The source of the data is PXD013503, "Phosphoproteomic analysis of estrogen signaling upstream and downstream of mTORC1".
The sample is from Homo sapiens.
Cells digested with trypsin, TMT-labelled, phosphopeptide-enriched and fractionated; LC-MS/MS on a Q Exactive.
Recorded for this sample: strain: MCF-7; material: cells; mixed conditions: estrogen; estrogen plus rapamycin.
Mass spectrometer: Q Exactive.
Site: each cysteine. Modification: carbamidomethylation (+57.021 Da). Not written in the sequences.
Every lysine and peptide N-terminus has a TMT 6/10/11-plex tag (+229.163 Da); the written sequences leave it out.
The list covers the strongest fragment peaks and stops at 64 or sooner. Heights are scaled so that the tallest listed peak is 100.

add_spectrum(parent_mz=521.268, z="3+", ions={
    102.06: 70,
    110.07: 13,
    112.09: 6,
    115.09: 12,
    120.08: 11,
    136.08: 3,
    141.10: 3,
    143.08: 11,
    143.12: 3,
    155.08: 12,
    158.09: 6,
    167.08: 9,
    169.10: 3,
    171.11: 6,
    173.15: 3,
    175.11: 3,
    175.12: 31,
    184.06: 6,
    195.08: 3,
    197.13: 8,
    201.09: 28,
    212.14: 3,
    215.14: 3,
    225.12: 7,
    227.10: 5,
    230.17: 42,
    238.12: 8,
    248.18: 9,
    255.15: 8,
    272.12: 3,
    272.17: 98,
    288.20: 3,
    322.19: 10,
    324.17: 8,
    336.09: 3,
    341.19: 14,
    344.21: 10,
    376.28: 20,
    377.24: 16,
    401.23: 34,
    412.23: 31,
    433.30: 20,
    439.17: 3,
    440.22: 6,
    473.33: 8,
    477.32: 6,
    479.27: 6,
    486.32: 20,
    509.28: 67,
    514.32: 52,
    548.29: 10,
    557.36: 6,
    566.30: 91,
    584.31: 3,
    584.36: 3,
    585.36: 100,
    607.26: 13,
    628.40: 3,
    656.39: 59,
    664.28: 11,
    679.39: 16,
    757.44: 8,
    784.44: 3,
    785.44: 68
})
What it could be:
* NGLAAELGPAS[Phospho]PR - 99%
Mods: phosphorylation on S11; Theoretical neutral mass: 1560.7864 Da; Matched intensity: 82%; From protein: Sphingosine-1-phosphate phosphatase 1 (SGPP1, Q9BX95); Protein positions: 91-103; Species: Homo sapiens; Precursor neutral mass: 1560.782 Da
Marked peaks: [(585.36, "b4"), (272.17, "y2"), (566.30, "y6-H3PO4"), (102.06, "Imm-E"), (785.44, "b6"), (509.28, "y5-H3PO4"), (656.39, "b5"), (514.32, "b3"), (230.17, "intact tag"), (401.23, "b2"), (412.23, "y4-H3PO4"), (175.12, "y1"), (201.09, "internal AE"), (486.32, "a3"), (679.39, "y7-H3PO4"), (341.19, "y3-H3PO4"), (607.26, "y5"), (115.09, "internal AA-CO"), (155.08, "internal GP"), (664.28, "y6"), (143.08, "internal AA"), (344.21, "b1"), (757.44, "a6"), (255.15, "y2-NH3"), (112.09, "Imm-R-NH3"), (158.09, "y1-NH3"), (171.11, "internal GL"), (557.36, "a4"), (169.10, "internal PA"), (628.40, "a5"), (272.12, "internal AAE"), (141.10, "internal PA-CO"), (336.09, "internal PAS[Phospho]"), (143.12, "internal GL-CO"), (439.17, "y3")]